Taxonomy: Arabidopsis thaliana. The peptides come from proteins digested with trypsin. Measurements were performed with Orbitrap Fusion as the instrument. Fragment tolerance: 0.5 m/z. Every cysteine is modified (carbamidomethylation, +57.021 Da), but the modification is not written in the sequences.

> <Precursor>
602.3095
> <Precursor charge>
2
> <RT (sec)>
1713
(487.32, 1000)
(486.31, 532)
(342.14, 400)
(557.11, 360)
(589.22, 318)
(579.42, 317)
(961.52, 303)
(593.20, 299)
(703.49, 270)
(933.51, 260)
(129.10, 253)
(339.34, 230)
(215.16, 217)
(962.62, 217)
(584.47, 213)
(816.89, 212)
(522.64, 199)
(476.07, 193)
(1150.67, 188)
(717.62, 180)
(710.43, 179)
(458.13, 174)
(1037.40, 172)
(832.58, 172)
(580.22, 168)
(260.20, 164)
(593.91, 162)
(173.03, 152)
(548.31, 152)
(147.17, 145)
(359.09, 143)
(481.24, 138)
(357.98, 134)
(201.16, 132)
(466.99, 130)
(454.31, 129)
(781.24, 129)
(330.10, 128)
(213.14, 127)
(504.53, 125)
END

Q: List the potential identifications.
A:
#1 EIDEKLEAEK (confident)

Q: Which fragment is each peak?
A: 147.17 (y1), 476.07 (y4), 589.22 (y5), 717.62 (y6), 961.52 (y8), 481.24 (y8^2), 357.98 (b3), 487.32 (b4), 129.10 (y1-H2O), 710.43 (b6-H2O), 215.16 (a2), 330.10 (a3 or y3-NH3), 593.20 (p-H2O^2), 962.62 (y8 iso1)

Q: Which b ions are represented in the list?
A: b3 and b4.

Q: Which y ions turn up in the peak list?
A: y1, y4, y5, y6 and y8.

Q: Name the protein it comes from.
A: Eukaryotic translation initiation factor 4B3 (EIF4B3, Q9SZP8), residues 334 to 343; it is shared, with other genes numbering 1.